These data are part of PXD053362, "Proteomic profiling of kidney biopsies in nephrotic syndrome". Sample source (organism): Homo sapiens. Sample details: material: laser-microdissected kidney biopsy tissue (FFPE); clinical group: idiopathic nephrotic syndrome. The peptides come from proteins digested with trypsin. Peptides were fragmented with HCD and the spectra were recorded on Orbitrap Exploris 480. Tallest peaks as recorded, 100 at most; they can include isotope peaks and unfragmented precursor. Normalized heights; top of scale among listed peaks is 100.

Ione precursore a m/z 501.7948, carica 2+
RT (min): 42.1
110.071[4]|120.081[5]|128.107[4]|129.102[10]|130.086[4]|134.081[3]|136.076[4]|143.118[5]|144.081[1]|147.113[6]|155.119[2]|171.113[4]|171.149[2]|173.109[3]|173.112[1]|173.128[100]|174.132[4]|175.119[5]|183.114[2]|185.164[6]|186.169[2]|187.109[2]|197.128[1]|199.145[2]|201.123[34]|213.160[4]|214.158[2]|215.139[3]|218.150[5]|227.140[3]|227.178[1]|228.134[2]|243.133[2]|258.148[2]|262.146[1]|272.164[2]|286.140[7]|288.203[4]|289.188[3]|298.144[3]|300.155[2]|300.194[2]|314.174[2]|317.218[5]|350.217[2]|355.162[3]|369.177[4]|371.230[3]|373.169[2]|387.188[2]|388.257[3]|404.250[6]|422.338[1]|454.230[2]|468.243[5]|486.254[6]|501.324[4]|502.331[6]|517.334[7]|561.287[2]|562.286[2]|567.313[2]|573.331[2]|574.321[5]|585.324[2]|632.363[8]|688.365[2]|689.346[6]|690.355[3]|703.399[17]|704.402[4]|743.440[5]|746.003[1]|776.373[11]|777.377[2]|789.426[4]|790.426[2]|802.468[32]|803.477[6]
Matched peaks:
y1-18	129.102
y1-17	130.086
internal VA-28	143.118
y1	147.113
internal VA	171.113
internal VV-28	171.149
a2	173.128
a2 13C	174.132
b2-18	183.114
internal SV	187.109
internal VV	199.145
b2	201.123
y2	218.150
internal VAD	286.140
internal ADI	300.155
b3	300.194
y3	317.218
b4	371.230
internal ADIS	387.188
y4	404.250
b5-18	468.243
b5	486.254
y5	517.334
y6	632.363
y7	703.399
y7 13C	704.402
y8	802.468
y8 13C	803.477
First choice: TVVADISVAK
Match confidence: 0.99
Modifications: none
Molecular formula: C44H79N11O15
Calculated mass: 1001.5757 Da
Mass error: -0.7 ppm
Intensity explained: 65%
Species: Homo sapiens
Neutral mass: 1001.575 Da
Order not fixed by the main ion series: T1-V2